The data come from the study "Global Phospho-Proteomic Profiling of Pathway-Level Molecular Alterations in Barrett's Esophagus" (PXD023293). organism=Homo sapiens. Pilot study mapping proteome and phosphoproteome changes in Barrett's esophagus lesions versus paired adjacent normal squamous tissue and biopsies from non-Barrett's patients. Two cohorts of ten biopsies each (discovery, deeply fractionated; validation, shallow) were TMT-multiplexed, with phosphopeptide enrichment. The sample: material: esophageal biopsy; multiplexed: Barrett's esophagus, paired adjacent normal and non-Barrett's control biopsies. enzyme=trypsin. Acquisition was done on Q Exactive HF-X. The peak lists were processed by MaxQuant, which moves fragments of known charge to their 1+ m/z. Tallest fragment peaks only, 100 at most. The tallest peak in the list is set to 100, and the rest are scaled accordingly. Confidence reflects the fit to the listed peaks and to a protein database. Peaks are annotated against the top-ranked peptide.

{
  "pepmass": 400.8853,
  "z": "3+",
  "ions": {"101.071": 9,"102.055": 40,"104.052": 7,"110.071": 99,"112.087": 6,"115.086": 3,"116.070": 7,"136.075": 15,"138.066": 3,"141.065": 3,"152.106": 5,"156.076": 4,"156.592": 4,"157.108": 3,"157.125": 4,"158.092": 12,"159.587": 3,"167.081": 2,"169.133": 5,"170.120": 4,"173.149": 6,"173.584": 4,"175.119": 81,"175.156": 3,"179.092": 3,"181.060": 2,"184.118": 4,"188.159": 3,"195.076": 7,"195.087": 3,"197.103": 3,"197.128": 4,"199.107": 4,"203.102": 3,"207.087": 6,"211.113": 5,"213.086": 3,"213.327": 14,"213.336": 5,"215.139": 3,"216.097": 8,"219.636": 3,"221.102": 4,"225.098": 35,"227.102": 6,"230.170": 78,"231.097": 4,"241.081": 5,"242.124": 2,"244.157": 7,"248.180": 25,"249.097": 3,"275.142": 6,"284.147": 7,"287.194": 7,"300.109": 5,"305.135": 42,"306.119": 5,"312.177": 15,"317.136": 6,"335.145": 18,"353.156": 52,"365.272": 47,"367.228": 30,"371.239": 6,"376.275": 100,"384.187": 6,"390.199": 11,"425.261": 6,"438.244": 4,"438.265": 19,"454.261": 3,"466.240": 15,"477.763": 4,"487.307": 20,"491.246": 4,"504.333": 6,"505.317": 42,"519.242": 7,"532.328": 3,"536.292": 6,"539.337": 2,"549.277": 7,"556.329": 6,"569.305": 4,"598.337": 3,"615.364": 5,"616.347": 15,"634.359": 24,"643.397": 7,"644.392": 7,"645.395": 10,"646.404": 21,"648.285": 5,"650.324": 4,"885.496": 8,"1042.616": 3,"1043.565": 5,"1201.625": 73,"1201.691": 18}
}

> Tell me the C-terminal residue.
Lysine, K.

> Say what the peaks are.
mz,ion
376.275,y(1)
505.317,y(2)
634.359,y(3)
225.098,b(2)
353.156,b(3)
466.240,b(4)
284.147,b(5)++
487.307,y(2)-H2O
244.157,y(2)-H2O++
616.347,y(3)-H2O
207.087,b(2)-H2O
335.145,b(3)-H2O
549.277,b(5)-H2O
275.142,b(5)-H2O++
197.103,a(2)
438.244,a(4)
101.071,imm Q
102.055,imm E
110.071,imm H
230.170,intact tag

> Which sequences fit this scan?
HSQLTEEK[+229.1629]
Conf.: 0.99